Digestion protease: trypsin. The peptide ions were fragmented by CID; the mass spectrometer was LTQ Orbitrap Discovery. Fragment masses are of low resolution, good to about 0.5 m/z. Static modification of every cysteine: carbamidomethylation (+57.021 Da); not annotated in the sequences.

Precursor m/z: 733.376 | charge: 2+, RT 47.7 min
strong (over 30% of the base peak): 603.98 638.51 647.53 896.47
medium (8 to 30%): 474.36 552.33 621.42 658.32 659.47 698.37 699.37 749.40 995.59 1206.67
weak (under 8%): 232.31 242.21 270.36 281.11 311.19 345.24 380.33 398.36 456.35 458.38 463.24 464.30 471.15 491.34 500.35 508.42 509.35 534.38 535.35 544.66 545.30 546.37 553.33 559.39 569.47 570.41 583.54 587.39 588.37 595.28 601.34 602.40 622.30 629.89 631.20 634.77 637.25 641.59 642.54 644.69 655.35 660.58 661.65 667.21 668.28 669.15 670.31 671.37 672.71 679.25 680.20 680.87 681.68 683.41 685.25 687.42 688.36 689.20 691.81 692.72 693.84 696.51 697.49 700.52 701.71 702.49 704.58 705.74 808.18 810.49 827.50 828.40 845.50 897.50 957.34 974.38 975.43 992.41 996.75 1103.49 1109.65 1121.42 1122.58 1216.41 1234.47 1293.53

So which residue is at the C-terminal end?
Arginine (R)

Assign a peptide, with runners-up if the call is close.
ATSPNVFQFELGR (0.99)

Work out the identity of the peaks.
345.24  y3
474.36  y4
552.33  b6-18
570.41  b6
603.98  y10(2+)
621.42  y5
622.30  y5 iso1
638.51  y11-18(2+)
647.53  y11(2+)
749.40  y6
827.50  b8-18
845.50  b8
896.47  y7
897.50  y7 iso1
992.41  b9
995.59  y8
996.75  y8 iso1
1109.65  y9
1121.42  b10
1122.58  b10 iso1
1206.67  y10

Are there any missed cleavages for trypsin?
None present.

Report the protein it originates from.
Ryanodine receptor 2 (Ryr2, E9Q401), residues 1548 to 1560.

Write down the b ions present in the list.
b6, b8, b9 and b10.

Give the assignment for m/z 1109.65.
The signal at m/z 1109.65 corresponds to y9, namely the last 9 residues (NVFQFELGR), charge 1+.